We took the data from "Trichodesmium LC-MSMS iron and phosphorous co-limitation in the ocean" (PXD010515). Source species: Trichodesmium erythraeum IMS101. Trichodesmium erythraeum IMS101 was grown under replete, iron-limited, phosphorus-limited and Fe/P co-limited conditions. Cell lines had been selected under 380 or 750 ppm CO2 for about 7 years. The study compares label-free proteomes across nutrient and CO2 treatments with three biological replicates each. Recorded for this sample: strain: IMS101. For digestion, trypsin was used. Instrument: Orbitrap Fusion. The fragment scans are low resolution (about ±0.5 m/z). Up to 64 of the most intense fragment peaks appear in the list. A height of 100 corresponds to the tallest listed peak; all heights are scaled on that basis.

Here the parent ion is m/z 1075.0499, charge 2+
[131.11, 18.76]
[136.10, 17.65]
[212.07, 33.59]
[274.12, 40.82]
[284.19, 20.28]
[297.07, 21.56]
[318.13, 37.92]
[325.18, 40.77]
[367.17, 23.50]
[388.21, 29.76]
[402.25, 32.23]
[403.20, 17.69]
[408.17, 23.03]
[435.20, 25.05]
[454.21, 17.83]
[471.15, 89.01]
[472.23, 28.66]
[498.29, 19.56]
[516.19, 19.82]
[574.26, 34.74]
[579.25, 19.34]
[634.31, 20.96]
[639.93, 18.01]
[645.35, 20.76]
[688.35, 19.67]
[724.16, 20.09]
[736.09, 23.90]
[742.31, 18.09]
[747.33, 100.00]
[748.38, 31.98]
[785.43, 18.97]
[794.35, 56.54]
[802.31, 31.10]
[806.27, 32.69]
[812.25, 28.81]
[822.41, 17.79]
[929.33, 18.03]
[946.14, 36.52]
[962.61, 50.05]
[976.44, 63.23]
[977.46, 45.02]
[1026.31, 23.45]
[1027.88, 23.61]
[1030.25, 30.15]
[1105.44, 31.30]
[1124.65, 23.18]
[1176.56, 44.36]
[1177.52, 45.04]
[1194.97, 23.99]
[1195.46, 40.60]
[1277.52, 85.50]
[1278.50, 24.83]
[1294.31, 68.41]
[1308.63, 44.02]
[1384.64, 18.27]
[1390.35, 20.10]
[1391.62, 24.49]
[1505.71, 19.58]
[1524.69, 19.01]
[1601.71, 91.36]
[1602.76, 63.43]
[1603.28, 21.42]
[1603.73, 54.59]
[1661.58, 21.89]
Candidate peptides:
- VLATYPNITAEGGDLYPQAR | 99%
Modifications: none | Molecular formula: C96H149N25O31 | Monoisotopic mass: 2148.0851 Da | Mass error: +0.1 ppm | Explained intensity: 40% | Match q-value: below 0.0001 | Protein: Phycobilisome protein (Tery_3240, Q10ZG9) | Location: 86-105 | Organism: Trichodesmium erythraeum | Measured neutral mass: 2148.085 Da | Residues the ladder does not order: V1-A3, T4-Y5, N7-I8, G12-D14, P17-R20
Labelled peaks: 136.10 = immonium Y; 284.19 = b3; 367.17 = b4-H2O; 454.21 = y4-NH3; 471.15 = y4; 472.23 = y4 isotope; 634.31 = y5; 645.35 = b6; 742.31 = b7-NH3; 747.33 = y6; 748.38 = y6 isotope; 976.44 = y9; 977.46 = y9 isotope; 1105.44 = y10; 1176.56 = y11; 1277.52 = y12; 1278.50 = y12 isotope; 1384.64 = b14-H2O; 1601.71 = y15; 1602.76 = y15 isotope